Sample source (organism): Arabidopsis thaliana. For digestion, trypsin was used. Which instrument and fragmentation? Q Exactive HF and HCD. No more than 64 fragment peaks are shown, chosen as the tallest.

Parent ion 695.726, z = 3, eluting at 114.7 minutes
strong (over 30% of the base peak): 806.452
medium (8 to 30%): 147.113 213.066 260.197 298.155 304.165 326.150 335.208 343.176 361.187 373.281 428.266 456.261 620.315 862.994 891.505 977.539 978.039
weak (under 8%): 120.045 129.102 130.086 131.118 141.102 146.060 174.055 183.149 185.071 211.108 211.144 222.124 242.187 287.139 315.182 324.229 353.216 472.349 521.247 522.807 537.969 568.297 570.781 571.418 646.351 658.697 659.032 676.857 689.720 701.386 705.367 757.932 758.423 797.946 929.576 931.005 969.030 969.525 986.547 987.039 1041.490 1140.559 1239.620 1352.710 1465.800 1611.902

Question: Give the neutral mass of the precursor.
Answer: 2084.156 Da = 3 × (m/z − 1.00728).

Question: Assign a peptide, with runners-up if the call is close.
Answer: IW(kyn)GIPLLEDDRSDVVLLK
ID confidence: 90%
Close rivals: none

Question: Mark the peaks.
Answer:
mz,ion
806.45,y14²⁺
343.18,b3-H2O
456.26,b4-H2O
891.51,y16²⁺
260.20,y2
147.11,y1
361.19,b3
978.04,y17-H2O²⁺ iso1
304.17,b2
373.28,y3
862.99,y15²⁺
977.54,y17-H2O²⁺
129.10,y1-H2O
130.09,y1-NH3
522.81,y9²⁺
571.42,y5
211.14,int. IP
701.39,y12²⁺
183.15,int. IP-CO
472.35,y4
757.93,y13²⁺
986.55,y17²⁺
568.30,int. PLLED
324.23,int. IPL
797.95,y14-NH3²⁺
929.58,y8
242.19,y2-H2O
689.72,precursor-H2O³⁺
1611.90,y14

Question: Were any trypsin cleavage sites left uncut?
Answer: Yes, 1: after R11.